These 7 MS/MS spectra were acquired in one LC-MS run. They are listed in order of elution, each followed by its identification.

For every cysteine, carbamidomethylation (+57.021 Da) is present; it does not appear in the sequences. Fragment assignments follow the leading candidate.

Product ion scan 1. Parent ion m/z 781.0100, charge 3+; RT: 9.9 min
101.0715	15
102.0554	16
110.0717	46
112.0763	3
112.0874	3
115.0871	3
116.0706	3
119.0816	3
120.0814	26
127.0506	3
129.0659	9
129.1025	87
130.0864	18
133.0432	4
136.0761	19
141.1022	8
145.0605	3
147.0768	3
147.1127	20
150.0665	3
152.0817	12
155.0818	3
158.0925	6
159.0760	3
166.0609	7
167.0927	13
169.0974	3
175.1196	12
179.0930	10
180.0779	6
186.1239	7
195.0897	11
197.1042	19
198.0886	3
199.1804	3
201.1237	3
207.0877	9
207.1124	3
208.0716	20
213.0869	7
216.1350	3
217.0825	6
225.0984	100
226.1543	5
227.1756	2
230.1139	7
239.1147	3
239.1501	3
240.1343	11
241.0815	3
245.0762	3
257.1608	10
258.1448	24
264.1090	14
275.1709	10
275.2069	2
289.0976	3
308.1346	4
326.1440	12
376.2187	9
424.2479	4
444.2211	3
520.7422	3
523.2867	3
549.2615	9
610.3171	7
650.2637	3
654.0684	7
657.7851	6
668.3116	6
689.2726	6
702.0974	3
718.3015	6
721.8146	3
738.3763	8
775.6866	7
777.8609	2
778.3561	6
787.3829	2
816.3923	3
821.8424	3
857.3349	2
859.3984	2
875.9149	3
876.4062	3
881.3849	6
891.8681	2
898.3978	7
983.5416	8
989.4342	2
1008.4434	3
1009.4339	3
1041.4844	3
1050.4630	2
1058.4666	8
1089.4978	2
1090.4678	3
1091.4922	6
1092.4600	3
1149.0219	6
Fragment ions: imm Q 101.07 | imm E 102.06 | imm H 110.07 | imm R-NH3 112.09 | imm F 120.08 | internal-GA 129.07 | y1-H2O 129.10 | y1-NH3 130.09 | imm C(cam) 133.04 | y1 147.11 | internal-TG 159.08 | a2 197.10 | b2-H2O 207.09 | b2 225.10 | internal-TQ 230.11 | internal-HT 239.11 | y2-H2O 257.16 | y2-NH3 258.14 | y2 275.17 | internal-QC 289.10 | b3-H2O 308.13 | b3 326.14 | y3 376.22 | internal-TGER 444.22 | y4 523.29 | y5 610.32 | b11++ 657.79 | b6 668.31 | b12++ 721.81 | y7 738.38 | y8-NH3 881.38 | y9-NH3 1009.43 | y18++ 1058.47
Rank 1: SHTGERPFQCNQCGASFTQK at M+1
Reliability: 90%
Chemical formula: C96H146N32O33S2
Theoretical neutral mass: 2339.0171 Da
Intensity explained: 59%

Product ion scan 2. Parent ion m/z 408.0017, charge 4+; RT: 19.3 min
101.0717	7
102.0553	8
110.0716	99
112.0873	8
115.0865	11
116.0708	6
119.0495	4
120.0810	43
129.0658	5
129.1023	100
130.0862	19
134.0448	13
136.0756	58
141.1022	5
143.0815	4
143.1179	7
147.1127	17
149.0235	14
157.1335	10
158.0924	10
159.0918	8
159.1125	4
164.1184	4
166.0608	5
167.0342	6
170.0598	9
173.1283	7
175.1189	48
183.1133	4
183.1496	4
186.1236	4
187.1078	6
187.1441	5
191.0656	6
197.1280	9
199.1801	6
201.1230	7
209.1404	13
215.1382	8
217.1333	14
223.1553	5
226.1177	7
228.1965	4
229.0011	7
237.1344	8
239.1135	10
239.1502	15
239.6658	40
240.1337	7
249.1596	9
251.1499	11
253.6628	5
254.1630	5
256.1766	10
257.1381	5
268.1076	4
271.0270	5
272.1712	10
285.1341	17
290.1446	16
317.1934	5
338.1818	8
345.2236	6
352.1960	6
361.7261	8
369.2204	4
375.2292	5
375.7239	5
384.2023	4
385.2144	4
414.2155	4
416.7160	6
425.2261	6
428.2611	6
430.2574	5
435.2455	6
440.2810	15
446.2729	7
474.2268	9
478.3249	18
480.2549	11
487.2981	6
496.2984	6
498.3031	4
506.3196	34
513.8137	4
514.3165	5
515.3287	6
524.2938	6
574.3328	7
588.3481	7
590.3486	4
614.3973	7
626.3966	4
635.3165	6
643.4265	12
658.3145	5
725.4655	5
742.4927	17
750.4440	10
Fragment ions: imm H 110.07 | imm R-NH3 112.09 | b2-NH3++ 120.08 | y1-H2O 129.10 | y1-NH3 130.09 | y1 147.11 | b2-NH3 239.15 | b4++ 253.66 | b2 256.18 | y9+++ 375.23 | b6++ 375.72 | internal-FHV 384.20 | b7-H2O++ 435.25 | y7++ 440.28 | a4 478.32 | b4 506.32 | y8++ 513.81 | y8++ isotope 514.32 | y5-NH3 626.40 | y5 643.43 | y6-NH3 725.47 | y6 742.49 | b6 750.44
Rank 1: VRLHPFHVIRINK
Reliability: 99%
Chemical formula: C76H125N25O15
Theoretical neutral mass: 1627.9787 Da
Precursor error: -0.6 ppm
Intensity explained: 41%

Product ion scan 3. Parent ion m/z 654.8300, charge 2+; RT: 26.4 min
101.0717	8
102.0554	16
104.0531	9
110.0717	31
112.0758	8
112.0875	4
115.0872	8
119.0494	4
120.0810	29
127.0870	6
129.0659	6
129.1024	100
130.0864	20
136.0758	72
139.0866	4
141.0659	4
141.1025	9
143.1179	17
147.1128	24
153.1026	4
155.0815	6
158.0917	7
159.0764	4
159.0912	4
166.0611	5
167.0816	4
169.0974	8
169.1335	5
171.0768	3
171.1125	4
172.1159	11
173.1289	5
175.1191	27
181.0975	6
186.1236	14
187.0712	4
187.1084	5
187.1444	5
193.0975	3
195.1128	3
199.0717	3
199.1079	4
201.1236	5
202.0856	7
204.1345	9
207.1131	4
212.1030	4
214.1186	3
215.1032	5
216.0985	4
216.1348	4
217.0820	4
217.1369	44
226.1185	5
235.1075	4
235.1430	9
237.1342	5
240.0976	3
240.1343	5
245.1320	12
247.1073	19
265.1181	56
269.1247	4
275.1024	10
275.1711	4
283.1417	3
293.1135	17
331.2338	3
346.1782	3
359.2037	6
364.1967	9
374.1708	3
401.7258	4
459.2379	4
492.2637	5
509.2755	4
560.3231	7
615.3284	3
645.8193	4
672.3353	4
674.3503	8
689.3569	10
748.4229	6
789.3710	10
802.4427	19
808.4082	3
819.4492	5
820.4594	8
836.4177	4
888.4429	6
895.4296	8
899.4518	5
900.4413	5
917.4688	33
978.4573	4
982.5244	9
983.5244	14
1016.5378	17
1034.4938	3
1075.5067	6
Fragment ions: a1 102.06 | imm R-NH3 112.09 | y1-H2O 129.10 | y1-NH3 130.09 | imm Y 136.08 | y1 147.11 | y2-H2O 186.12 | y2-NH3 187.11 | y2 204.13 | a2 265.12 | b2-H2O 275.10 | y3 275.17 | b2 293.11 | b3-H2O 374.17 | y7++ 401.73 | y8++ 459.24 | precursor-H2O++ 645.82 | y6-NH3 672.34 | y6 689.36 | y7 802.44 | y8-H2O 899.45 | y8-NH3 900.44 | y8 917.47 | y9 1016.54
Rank 1: EYVDLEREAGK
Reliability: 90%
Chemical formula: C56H89N15O21
Theoretical neutral mass: 1307.6357 Da
Precursor error: +7.4 ppm
Intensity explained: 45%

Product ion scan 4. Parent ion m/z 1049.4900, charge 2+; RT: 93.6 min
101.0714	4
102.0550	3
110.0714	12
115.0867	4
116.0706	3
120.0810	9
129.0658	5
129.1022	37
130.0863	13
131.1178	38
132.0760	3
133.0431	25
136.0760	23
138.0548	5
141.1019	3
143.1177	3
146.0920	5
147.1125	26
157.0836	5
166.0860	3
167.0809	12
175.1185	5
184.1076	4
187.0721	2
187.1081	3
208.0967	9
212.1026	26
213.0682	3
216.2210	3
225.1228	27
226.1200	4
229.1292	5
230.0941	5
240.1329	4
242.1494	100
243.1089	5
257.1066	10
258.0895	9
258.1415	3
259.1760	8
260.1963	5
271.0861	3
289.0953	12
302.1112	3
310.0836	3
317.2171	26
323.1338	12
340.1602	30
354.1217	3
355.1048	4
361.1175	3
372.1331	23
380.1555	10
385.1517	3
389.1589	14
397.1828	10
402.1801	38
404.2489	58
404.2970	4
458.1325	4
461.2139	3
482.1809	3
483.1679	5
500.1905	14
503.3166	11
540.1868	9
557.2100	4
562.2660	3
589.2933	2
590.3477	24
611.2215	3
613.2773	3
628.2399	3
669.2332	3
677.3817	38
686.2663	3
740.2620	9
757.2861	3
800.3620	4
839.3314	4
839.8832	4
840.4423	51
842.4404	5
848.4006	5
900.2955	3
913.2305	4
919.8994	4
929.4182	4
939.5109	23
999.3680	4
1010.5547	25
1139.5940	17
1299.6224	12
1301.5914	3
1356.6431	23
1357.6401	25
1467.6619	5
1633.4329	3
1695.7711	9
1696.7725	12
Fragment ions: imm Q 101.07 | imm E 102.06 | y1-H2O 129.10 | y1-NH3 130.09 | imm C(cam) 133.04 | imm Y 136.08 | y1 147.11 | internal-PN-CO 184.11 | internal-SV 187.11 | internal-PN 212.10 | b2-NH3 225.12 | internal-CP-CO 230.09 | b2 242.15 | internal-NQ 243.11 | internal-CP 258.09 | y2 260.20 | internal-QC 289.10 | y3 317.22 | internal-PNQ 340.16 | internal-CEA 361.12 | internal-CPN 372.13 | b3-NH3 385.15 | internal-PNQG 397.18 | b3 402.18 | y4 404.25 | internal-QCPN 500.19 | y5 503.32 | internal-PNQGC 557.21 | y6 590.35 | b5 613.28 | y7 677.38 | y16-NH3++ 839.88 | y8 840.44 | y16++ 848.40 | y17-NH3++ 919.90 | y9 939.51 | y10 1010.55 | y11 1139.59 | y12 1299.62 | y13 1356.64 | y13 isotope 1357.64 | y14-NH3 1467.66
Rank 1: IQCPNQGCEAVYSSVSGLK at M+1
Reliability: 90%
Chemical formula: C87H141N25O31S2
Theoretical neutral mass: 2095.9667 Da
Intensity explained: 71%

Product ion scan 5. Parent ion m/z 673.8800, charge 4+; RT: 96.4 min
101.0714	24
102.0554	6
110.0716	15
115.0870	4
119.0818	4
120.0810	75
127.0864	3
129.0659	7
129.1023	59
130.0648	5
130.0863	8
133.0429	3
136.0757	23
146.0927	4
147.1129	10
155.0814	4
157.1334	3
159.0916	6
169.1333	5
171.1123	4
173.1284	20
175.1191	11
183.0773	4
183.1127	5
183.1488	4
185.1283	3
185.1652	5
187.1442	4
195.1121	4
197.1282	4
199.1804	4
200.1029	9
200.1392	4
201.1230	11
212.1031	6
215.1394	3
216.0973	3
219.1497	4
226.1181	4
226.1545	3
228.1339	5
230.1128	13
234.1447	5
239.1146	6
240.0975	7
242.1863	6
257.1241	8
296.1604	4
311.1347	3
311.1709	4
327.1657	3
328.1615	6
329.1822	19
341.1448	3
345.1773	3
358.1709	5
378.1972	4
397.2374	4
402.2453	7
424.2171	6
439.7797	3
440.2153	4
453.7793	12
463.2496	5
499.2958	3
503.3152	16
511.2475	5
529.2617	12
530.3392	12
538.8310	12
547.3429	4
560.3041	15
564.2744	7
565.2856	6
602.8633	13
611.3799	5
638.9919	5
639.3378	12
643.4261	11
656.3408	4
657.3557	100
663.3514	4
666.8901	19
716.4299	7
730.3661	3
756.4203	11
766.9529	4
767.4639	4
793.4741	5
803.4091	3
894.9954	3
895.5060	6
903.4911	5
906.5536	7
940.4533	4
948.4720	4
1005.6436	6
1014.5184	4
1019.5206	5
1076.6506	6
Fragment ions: imm Q 101.07 | imm F 120.08 | y1-H2O 129.10 | y1-NH3 130.09 | y1 147.11 | internal-PV-CO 169.13 | internal-VA 171.11 | internal-VT-CO 173.13 | internal-VT-H2O 183.11 | internal-PP 195.11 | internal-PV 197.13 | internal-AQ 200.10 | internal-QV-CO 200.14 | internal-VT 201.12 | internal-TQ-H2O 212.10 | internal-SQ 216.10 | b2 226.15 | internal-QV 228.13 | internal-TQ 230.11 | y2 234.14 | internal-QQ 257.12 | internal-PPT 296.16 | internal-PTQ 327.17 | internal-AQQ 328.16 | y6++ 329.18 | y3-NH3 345.18 | internal-TQQ 358.17 | b7++ 397.24 | b11+++ 402.25 | internal-PPTQ 424.22 | b8++ 453.78 | y4 463.25 | b9++ 503.32 | internal-PPTQS 511.25 | b10++ 538.83 | y5 560.30 | b11++ 602.86 | y6-H2O 639.34 | y6 657.36 | b12++ 666.89 | b13++ 716.43 | y7 756.42 | b14++ 766.95 | b7 793.47 | b16++ 895.00 | y8 903.49 | b8 906.55 | y9-NH3 1014.52 | b10 1076.65
Rank 1: KPRPVSQLVAQQVTQQFVPPTQSK at M+1
Reliability: 90%
Chemical formula: C120H199N35O35
Theoretical neutral mass: 2690.4868 Da
Intensity explained: 68%

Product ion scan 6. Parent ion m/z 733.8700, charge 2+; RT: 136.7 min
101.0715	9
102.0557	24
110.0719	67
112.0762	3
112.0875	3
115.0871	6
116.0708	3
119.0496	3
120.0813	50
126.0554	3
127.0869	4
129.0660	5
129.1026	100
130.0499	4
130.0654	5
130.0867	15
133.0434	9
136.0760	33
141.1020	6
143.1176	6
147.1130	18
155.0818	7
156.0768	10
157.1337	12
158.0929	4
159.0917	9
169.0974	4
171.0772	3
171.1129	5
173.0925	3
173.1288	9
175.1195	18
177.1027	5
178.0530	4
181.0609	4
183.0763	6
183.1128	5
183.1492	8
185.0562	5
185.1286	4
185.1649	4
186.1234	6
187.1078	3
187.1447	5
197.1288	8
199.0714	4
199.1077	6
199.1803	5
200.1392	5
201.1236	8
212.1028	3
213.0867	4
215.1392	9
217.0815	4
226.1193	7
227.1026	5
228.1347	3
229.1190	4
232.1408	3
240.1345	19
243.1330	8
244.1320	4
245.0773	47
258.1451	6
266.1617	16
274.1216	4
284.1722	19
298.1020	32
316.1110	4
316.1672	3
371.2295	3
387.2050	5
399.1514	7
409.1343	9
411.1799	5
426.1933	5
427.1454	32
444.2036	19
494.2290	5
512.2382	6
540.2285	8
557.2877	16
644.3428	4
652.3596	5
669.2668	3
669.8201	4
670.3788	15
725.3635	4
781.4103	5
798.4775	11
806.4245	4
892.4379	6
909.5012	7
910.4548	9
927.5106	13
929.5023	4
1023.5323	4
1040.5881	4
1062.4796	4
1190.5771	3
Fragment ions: imm Q 101.07 | imm E 102.06 | imm H 110.07 | y1-H2O 129.10 | y1-NH3 130.09 | imm C(cam) 133.04 | y1 147.11 | a2 155.08 | b2 183.08 | y2-H2O 266.16 | y2 284.17 | b3 298.10 | internal-IEK 371.23 | internal-ILC 387.21 | a4 399.15 | b4-H2O 409.13 | internal-LCH 411.18 | y3-H2O 426.19 | b4 427.15 | y3 444.20 | a5 512.24 | b5 540.23 | y4 557.29 | b6 669.27 | y5 670.38 | precursor-NH3++ 725.36 | y6 798.48 | b8-H2O 892.44 | y7-H2O 909.50 | b8 910.45 | y7 927.51 | b9 1023.53 | y8 1040.59
Rank 1: [-17.0265]-QADEIEKILCHK
Reliability: 99%
Chemical formula: C63H103N17O21S
Theoretical neutral mass: 1465.7235 Da
Precursor error: +1.3 ppm
Intensity explained: 52%

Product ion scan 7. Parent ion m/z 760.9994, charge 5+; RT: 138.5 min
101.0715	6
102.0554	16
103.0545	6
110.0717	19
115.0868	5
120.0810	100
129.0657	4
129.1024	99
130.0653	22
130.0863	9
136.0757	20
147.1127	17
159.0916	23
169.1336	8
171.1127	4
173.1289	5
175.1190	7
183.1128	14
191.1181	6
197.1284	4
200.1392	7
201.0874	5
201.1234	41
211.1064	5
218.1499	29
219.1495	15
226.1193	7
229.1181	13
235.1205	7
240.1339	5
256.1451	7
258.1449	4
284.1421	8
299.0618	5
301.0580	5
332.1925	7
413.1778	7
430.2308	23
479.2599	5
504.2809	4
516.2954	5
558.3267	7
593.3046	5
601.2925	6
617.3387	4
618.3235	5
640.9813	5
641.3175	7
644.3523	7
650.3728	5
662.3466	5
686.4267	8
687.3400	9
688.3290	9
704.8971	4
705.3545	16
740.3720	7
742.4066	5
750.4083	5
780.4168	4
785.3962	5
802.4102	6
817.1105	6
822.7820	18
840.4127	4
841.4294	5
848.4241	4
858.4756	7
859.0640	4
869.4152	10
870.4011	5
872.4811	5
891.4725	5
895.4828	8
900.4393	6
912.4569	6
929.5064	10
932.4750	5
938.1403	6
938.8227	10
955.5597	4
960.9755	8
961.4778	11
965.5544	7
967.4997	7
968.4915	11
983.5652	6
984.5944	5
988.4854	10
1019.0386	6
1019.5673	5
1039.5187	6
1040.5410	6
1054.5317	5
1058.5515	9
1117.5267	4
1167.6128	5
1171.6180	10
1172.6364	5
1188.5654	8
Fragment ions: imm Q 101.07 | imm E 102.06 | imm F 120.08 | internal-AG 129.07 | y1-H2O 129.10 | y1-NH3 130.09 | imm Y 136.08 | y1 147.11 | imm W 159.09 | internal-PV-CO 169.13 | internal-PV 197.13 | y2-H2O 200.14 | internal-EA 201.09 | y2-NH3 201.12 | y2 218.15 | internal-QP 226.12 | internal-DL 229.12 | y4 430.23 | b4 504.28 | internal-PVYR 516.30 | y5 558.33 | b5-NH3 601.29 | b5 618.32 | internal-PVYRQ 644.35 | y12++ 650.37 | y6 686.43 | b6-H2O 687.34 | b6-NH3 688.33 | b6 705.35 | b7 802.41 | y22+++ 822.78 | y8-NH3 841.43 | y8 858.48 | y24+++ 895.48 | y9 929.51 | y18-NH3++ 967.50 | b8 988.49 | y10-H2O 1040.54 | y10 1058.55 | b9 1117.53 | y11 1171.62 | b10 1188.57
Rank 1: KFDLNSPWEAFPVYRQPPESLKLEAGDKKPDAK
Reliability: 99%
Chemical formula: C175H266N44O51
Theoretical neutral mass: 3799.9574 Da
Precursor error: +0.9 ppm
Intensity explained: 62%

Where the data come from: The sample was prepared from Homo sapiens. Sample details: material: peripheral blood mononuclear cells; treatment: inflammatory stimulation plus dexamethasone; extract: nuclear proteins; method: Q Exactive LC-MS/MS. Proteins were digested with trypsin. The experiment used HCD for fragmentation.